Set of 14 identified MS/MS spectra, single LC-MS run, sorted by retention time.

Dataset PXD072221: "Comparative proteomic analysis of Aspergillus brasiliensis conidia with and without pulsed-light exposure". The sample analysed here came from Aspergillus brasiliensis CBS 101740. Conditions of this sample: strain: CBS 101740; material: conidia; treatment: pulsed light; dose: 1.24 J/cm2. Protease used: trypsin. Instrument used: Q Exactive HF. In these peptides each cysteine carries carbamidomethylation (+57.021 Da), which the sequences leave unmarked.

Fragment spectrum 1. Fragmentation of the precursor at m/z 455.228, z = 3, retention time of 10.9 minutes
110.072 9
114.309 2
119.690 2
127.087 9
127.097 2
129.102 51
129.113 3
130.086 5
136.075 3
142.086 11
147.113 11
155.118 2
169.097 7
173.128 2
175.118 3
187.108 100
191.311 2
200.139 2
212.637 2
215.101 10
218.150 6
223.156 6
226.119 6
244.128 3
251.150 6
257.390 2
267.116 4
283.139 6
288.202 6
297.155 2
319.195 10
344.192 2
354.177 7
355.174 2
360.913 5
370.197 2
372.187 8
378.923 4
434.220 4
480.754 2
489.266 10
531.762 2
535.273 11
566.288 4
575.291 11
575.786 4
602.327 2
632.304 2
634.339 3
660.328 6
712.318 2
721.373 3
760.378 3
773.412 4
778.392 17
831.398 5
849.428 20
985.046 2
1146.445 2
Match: DVGDKAGSVTDTAK - 0.99
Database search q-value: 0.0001 | Protein's organism: Aspergillus brasiliensis | Order not shown by the fragments: D1-V2, G3-D4
Assigned peaks:
110.072 9 n/a
114.309 2 n/a
119.690 2 n/a
127.087 9 n/a
127.097 2 n/a
129.102 51 y1-H2O
129.113 3 n/a
130.086 5 y1-NH3
136.075 3 n/a
142.086 11 n/a
147.113 11 y1
155.118 2 n/a
169.097 7 n/a
173.128 2 n/a
175.118 3 n/a
187.108 100 a2
191.311 2 n/a
200.139 2 y2-H2O
212.637 2 n/a
215.101 10 b2
218.150 6 y2
223.156 6 n/a
226.119 6 n/a
244.128 3 a3
251.150 6 n/a
257.390 2 n/a
267.116 4 n/a
283.139 6 n/a
288.202 6 n/a
297.155 2 n/a
319.195 10 y3
344.192 2 internal-KAGS
354.177 7 n/a
355.174 2 n/a
360.913 5 n/a
370.197 2 n/a
372.187 8 internal-GDKA
378.923 4 n/a
434.220 4 y4
480.754 2 y10-NH3++
489.266 10 y10++
531.762 2 n/a
535.273 11 y5
566.288 4 y12-H2O++
575.291 11 y12++
575.786 4 n/a
602.327 2 n/a
632.304 2 n/a
634.339 3 y6
660.328 6 n/a
712.318 2 b8-H2O
721.373 3 y7
760.378 3 y8-H2O
773.412 4 n/a
778.392 17 y8
831.398 5 n/a
849.428 20 y9
985.046 2 n/a
1146.445 2 n/a

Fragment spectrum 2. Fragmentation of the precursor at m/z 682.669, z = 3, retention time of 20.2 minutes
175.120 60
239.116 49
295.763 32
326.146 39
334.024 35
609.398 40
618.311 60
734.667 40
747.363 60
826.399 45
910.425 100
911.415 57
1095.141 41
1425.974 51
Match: THSASITAGPNVYEADEKR - 0.90
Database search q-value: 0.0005 | Protein's organism: Aspergillus brasiliensis | Order not shown by the fragments: T1-H2, A4-G9, P10-V12, A15-K18
Assigned peaks:
175.120 60 y1
239.116 49 b2
295.763 32 n/a
326.146 39 b3
334.024 35 n/a
609.398 40 n/a
618.311 60 y5
734.667 40 n/a
747.363 60 y6
826.399 45 b9
910.425 100 y7
911.415 57 n/a
1095.141 41 n/a
1425.974 51 n/a

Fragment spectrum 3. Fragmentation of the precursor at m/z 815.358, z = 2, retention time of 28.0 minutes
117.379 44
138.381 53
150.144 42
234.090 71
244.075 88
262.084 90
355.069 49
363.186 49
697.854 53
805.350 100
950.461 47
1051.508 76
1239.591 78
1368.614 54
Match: CTESTTANAMSLESK - 0.90
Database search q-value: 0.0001 | Protein's organism: Aspergillus brasiliensis | Order not shown by the fragments: C1-T2, S4-T5, A7-L12, E13-K15
Assigned peaks:
117.379 44 n/a
138.381 53 n/a
150.144 42 n/a
234.090 71 a2
244.075 88 b2-H2O
262.084 90 b2
355.069 49 n/a
363.186 49 y3
697.854 53 n/a
805.350 100 n/a
950.461 47 y9
1051.508 76 y10
1239.591 78 y12
1368.614 54 y13

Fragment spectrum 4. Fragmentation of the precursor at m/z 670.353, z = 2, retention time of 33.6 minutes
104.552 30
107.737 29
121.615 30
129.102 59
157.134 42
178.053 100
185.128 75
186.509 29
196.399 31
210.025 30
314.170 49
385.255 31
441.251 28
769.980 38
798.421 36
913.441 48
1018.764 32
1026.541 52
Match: IAEIDQGNNPIR - 0.90
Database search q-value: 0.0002 | Protein's organism: Aspergillus brasiliensis | Order not shown by the fragments: I1-A2, Q6-N9, P10-R12
Assigned peaks:
104.552 30 n/a
107.737 29 n/a
121.615 30 n/a
129.102 59 n/a
157.134 42 a2
178.053 100 n/a
185.128 75 b2
186.509 29 n/a
196.399 31 n/a
210.025 30 n/a
314.170 49 b3
385.255 31 y3
441.251 28 n/a
769.980 38 n/a
798.421 36 y7
913.441 48 y8
1018.764 32 n/a
1026.541 52 n/a

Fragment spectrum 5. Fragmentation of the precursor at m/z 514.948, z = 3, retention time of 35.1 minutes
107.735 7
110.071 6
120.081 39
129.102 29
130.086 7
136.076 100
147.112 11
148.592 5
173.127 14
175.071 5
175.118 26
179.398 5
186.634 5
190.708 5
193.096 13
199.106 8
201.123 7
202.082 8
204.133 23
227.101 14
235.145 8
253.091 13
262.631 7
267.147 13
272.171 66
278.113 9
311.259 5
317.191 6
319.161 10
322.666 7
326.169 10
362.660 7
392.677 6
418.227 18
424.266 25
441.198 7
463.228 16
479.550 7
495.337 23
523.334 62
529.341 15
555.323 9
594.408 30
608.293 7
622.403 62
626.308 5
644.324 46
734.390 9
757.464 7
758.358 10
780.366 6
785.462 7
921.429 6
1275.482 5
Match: RGPLVVYNPEVDGK - 0.99
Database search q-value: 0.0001 | Protein's organism: Aspergillus brasiliensis | Order not shown by the fragments: R1-L4, P9-E10
Assigned peaks:
107.735 7 n/a
110.071 6 n/a
120.081 39 n/a
129.102 29 y1-H2O
130.086 7 y1-NH3
136.076 100 immonium Y
147.112 11 y1
148.592 5 n/a
173.127 14 n/a
175.071 5 n/a
175.118 26 n/a
179.398 5 n/a
186.634 5 n/a
190.708 5 n/a
193.096 13 n/a
199.106 8 internal-PE-CO
201.123 7 n/a
202.082 8 n/a
204.133 23 y2
227.101 14 internal-PE
235.145 8 n/a
253.091 13 n/a
262.631 7 n/a
267.147 13 n/a
272.171 66 n/a
278.113 9 internal-YN
311.259 5 n/a
317.191 6 n/a
319.161 10 y3
322.666 7 y6++
326.169 10 internal-PEV
362.660 7 n/a
392.677 6 n/a
418.227 18 y4
424.266 25 b4
441.198 7 internal-PEVD
463.228 16 n/a
479.550 7 n/a
495.337 23 a5
523.334 62 b5
529.341 15 n/a
555.323 9 n/a
594.408 30 a6
608.293 7 n/a
622.403 62 b6
626.308 5 y6-H2O
644.324 46 y6
734.390 9 n/a
757.464 7 a7
758.358 10 y7
780.366 6 n/a
785.462 7 b7
921.429 6 y8
1275.482 5 n/a

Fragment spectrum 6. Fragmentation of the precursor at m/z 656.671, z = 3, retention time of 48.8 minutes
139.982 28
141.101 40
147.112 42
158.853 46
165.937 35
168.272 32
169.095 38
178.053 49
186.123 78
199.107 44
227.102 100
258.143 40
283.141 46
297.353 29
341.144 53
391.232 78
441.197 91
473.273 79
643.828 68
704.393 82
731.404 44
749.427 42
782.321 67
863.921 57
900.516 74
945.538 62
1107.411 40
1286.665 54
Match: GAIPEVDPDEPVETKPFK - 0.90
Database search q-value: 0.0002 | Protein's organism: Aspergillus brasiliensis | Order not shown by the fragments: G1-I3, P4-D7, P8-E10, P11-V12, E13-K15, P16-F17
Assigned peaks:
139.982 28 n/a
141.101 40 n/a
147.112 42 y1
158.853 46 n/a
165.937 35 n/a
168.272 32 n/a
169.095 38 n/a
178.053 49 n/a
186.123 78 n/a
199.107 44 n/a
227.102 100 n/a
258.143 40 n/a
283.141 46 n/a
297.353 29 n/a
341.144 53 n/a
391.232 78 y3
441.197 91 internal-PEVD
473.273 79 y8++
643.828 68 y11++
704.393 82 n/a
731.404 44 y6-H2O
749.427 42 y6
782.321 67 n/a
863.921 57 y15++
900.516 74 n/a
945.538 62 y8
1107.411 40 n/a
1286.665 54 y11

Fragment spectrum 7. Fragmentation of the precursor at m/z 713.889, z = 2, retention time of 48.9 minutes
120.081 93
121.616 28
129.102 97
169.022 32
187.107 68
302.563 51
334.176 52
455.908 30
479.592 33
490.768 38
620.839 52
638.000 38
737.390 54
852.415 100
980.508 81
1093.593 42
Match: SVFLKDITNAYR - 0.90
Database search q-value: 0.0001 | Protein's organism: Aspergillus brasiliensis | Order not shown by the fragments: S1-V2, I7-R12
Assigned peaks:
120.081 93 immonium F
121.616 28 n/a
129.102 97 n/a
169.022 32 n/a
187.107 68 b2
302.563 51 n/a
334.176 52 b3
455.908 30 n/a
479.592 33 n/a
490.768 38 y8++
620.839 52 y10++
638.000 38 n/a
737.390 54 y6
852.415 100 y7
980.508 81 y8
1093.593 42 y9

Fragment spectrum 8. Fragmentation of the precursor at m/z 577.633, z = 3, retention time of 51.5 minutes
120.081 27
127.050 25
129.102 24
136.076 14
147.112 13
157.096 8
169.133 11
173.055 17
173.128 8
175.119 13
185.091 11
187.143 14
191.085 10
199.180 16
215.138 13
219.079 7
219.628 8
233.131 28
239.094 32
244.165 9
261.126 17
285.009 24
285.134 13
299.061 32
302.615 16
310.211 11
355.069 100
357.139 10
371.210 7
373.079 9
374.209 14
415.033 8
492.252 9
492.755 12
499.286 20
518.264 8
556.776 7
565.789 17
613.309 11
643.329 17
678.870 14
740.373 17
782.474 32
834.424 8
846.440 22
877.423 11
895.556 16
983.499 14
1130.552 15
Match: GDTTLIFHTNLFSHK - 0.99
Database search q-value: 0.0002 | Protein's organism: Aspergillus brasiliensis | Order not shown by the fragments: G1-D2, T9-L11, F12-H14
Assigned peaks:
120.081 27 immonium F
127.050 25 n/a
129.102 24 y1-H2O
136.076 14 n/a
147.112 13 y1
157.096 8 n/a
169.133 11 n/a
173.055 17 b2
173.128 8 n/a
175.119 13 n/a
185.091 11 n/a
187.143 14 n/a
191.085 10 n/a
199.180 16 n/a
215.138 13 n/a
219.079 7 n/a
219.628 8 n/a
233.131 28 n/a
239.094 32 n/a
244.165 9 n/a
261.126 17 n/a
285.009 24 n/a
285.134 13 n/a
299.061 32 n/a
302.615 16 n/a
310.211 11 n/a
355.069 100 n/a
357.139 10 b4-H2O
371.210 7 n/a
373.079 9 n/a
374.209 14 n/a
415.033 8 n/a
492.252 9 y8++
492.755 12 n/a
499.286 20 n/a
518.264 8 y4
556.776 7 y9-H2O++
565.789 17 y9++
613.309 11 n/a
643.329 17 n/a
678.870 14 y11++
740.373 17 n/a
782.474 32 n/a
834.424 8 n/a
846.440 22 y7
877.423 11 n/a
895.556 16 n/a
983.499 14 y8
1130.552 15 y9

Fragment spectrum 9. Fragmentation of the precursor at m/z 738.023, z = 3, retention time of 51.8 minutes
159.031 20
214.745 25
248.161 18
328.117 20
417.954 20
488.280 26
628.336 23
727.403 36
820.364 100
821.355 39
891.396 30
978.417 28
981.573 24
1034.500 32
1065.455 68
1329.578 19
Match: KANISNVCFLSSAGCDLAER - 0.90
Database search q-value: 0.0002 | Protein's organism: Aspergillus brasiliensis | Order not shown by the fragments: K1-N6, C8-F9, G14-D16, L17-R20
Assigned peaks:
159.031 20 n/a
214.745 25 n/a
248.161 18 n/a
328.117 20 n/a
417.954 20 n/a
488.280 26 y4
628.336 23 b6
727.403 36 b7
820.364 100 y7
821.355 39 n/a
891.396 30 y8
978.417 28 y9
981.573 24 n/a
1034.500 32 b9
1065.455 68 y10
1329.578 19 n/a

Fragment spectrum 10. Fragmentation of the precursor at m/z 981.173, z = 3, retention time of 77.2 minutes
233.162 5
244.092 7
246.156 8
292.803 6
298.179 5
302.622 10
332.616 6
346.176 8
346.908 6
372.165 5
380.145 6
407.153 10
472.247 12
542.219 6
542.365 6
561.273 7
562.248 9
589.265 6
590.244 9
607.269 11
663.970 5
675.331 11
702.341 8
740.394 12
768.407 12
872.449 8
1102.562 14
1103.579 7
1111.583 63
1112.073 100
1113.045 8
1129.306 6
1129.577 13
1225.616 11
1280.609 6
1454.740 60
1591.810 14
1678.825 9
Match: LSYENIPTVVFSHPEVGTVGLTEPEAR - 0.90
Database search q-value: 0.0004 | Protein's organism: Aspergillus brasiliensis | Order not shown by the fragments: L1-N5, P7-F11, P14-V16, G17-V19, G20-L21, T22-E23, P24-E25, A26-R27
Assigned peaks:
233.162 5 n/a
244.092 7 internal-EN
246.156 8 y2
292.803 6 n/a
298.179 5 n/a
302.622 10 n/a
332.616 6 n/a
346.176 8 b3-H2O
346.908 6 n/a
372.165 5 internal-FSH
380.145 6 internal-SYE
407.153 10 internal-YEN
472.247 12 y4
542.219 6 n/a
542.365 6 n/a
561.273 7 n/a
562.248 9 n/a
589.265 6 b5-H2O
590.244 9 b5-NH3
607.269 11 b5
663.970 5 n/a
675.331 11 n/a
702.341 8 y6
740.394 12 n/a
768.407 12 n/a
872.449 8 y8
1102.562 14 y21-H2O++
1103.579 7 n/a
1111.583 63 y21++
1112.073 100 b21-NH3++
1113.045 8 n/a
1129.306 6 n/a
1129.577 13 y11
1225.616 11 n/a
1280.609 6 n/a
1454.740 60 y14
1591.810 14 y15
1678.825 9 y16

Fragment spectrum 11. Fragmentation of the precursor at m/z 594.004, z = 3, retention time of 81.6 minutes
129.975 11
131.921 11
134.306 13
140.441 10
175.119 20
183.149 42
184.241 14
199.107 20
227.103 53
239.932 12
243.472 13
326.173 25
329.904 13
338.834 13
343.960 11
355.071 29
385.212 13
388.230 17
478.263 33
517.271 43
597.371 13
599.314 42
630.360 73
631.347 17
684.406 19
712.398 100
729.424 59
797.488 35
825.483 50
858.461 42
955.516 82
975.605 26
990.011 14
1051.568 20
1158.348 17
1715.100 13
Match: DIRDVILPEVLENVR - 0.99
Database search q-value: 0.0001 | Protein's organism: Aspergillus brasiliensis | Order not shown by the fragments: D1-V5, N13-V14
Assigned peaks:
129.975 11 n/a
131.921 11 n/a
134.306 13 n/a
140.441 10 n/a
175.119 20 y1
183.149 42 n/a
184.241 14 n/a
199.107 20 internal-PE-CO
227.103 53 internal-PE
239.932 12 n/a
243.472 13 n/a
326.173 25 internal-PEV
329.904 13 n/a
338.834 13 n/a
343.960 11 n/a
355.071 29 n/a
385.212 13 n/a
388.230 17 y3
478.263 33 y8++
517.271 43 y4
597.371 13 n/a
599.314 42 b5
630.360 73 y5
631.347 17 n/a
684.406 19 a6
712.398 100 b6
729.424 59 y6
797.488 35 a7
825.483 50 b7
858.461 42 y7
955.516 82 y8
975.605 26 n/a
990.011 14 n/a
1051.568 20 b9
1158.348 17 n/a
1715.100 13 n/a

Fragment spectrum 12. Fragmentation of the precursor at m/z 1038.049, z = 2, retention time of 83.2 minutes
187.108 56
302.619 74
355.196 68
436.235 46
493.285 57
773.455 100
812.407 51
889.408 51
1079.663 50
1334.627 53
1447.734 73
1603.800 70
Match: SVSVVGVLTEESDPLVSVMK - 0.90
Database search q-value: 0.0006 | Protein's organism: Aspergillus brasiliensis | Order not shown by the fragments: S1-V2, S3-V5, G6-V7, T9-D13, P14-K20
Assigned peaks:
187.108 56 b2
302.619 74 n/a
355.196 68 b4-H2O
436.235 46 n/a
493.285 57 n/a
773.455 100 y7
812.407 51 n/a
889.408 51 n/a
1079.663 50 n/a
1334.627 53 y12
1447.734 73 y13
1603.800 70 y15

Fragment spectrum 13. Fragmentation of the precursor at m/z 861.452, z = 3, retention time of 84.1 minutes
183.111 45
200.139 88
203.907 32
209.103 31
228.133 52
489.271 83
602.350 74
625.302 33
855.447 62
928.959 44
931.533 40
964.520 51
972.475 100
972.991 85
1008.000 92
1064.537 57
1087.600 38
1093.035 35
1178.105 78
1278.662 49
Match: QVLNLASFFTTGTDEVRQWTIR - 0.90
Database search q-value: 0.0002 | Protein's organism: Aspergillus brasiliensis | Order not shown by the fragments: Q1-V2, L3-N4, F9-D14, E15-R22
Assigned peaks:
183.111 45 n/a
200.139 88 a2
203.907 32 n/a
209.103 31 n/a
228.133 52 b2
489.271 83 n/a
602.350 74 n/a
625.302 33 n/a
855.447 62 y14++
928.959 44 y15++
931.533 40 n/a
964.520 51 n/a
972.475 100 y16++
972.991 85 n/a
1008.000 92 y17++
1064.537 57 y18++
1087.600 38 y8
1093.035 35 n/a
1178.105 78 y20++
1278.662 49 n/a

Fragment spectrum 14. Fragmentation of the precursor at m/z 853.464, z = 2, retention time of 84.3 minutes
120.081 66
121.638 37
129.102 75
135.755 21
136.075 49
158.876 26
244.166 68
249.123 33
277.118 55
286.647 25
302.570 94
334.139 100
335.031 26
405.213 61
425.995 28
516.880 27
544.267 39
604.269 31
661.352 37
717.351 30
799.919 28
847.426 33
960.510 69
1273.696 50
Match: FEGVISIIGFVGGADPK - 0.90
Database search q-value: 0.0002 | Protein's organism: Aspergillus brasiliensis | Order not shown by the fragments: F1-E2, I5-I7, G9-V11, G12-D15, P16-K17
Assigned peaks:
120.081 66 immonium F
121.638 37 n/a
129.102 75 y1-H2O
135.755 21 n/a
136.075 49 n/a
158.876 26 n/a
244.166 68 y2
249.123 33 a2
277.118 55 b2
286.647 25 n/a
302.570 94 n/a
334.139 100 b3
335.031 26 n/a
405.213 61 n/a
425.995 28 n/a
516.880 27 n/a
544.267 39 y6
604.269 31 n/a
661.352 37 n/a
717.351 30 n/a
799.919 28 n/a
847.426 33 y9
960.510 69 y10
1273.696 50 y13